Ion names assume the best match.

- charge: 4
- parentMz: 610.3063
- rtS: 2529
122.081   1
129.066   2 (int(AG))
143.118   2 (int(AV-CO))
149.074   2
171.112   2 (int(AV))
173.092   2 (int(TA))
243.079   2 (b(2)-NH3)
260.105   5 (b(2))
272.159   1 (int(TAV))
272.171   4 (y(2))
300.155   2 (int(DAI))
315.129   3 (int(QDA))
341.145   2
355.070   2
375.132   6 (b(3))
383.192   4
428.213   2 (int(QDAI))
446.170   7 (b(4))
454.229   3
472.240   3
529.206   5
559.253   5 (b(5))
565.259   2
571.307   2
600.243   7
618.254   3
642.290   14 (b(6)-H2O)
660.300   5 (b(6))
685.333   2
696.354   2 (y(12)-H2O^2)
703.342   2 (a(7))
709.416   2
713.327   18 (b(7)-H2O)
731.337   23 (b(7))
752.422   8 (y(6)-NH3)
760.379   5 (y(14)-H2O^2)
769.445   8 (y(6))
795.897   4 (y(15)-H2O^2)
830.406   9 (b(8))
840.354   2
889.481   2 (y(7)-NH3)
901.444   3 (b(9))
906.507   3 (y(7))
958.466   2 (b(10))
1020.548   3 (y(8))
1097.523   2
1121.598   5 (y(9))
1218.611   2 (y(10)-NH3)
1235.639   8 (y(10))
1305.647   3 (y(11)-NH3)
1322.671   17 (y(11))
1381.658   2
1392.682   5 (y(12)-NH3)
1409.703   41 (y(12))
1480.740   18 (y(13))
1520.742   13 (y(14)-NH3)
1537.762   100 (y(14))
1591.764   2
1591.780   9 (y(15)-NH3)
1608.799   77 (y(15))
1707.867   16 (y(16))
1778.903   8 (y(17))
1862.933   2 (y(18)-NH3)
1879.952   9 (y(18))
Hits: {"MQDAITAVAGASSNTNHPMLRPR": "secure"}
Modified residues: none; Monoisotopic mass: 2437.1954 Da; Precursor error: +0.3 ppm; Explained intensity: 91%; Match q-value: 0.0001; Organism: Staphylococcus aureus; Measured neutral mass: 2437.196 Da

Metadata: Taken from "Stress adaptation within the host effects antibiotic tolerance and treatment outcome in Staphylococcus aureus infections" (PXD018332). The specimen is from Staphylococcus aureus. Protease: trypsin. What were the spectra measured on? Q Exactive.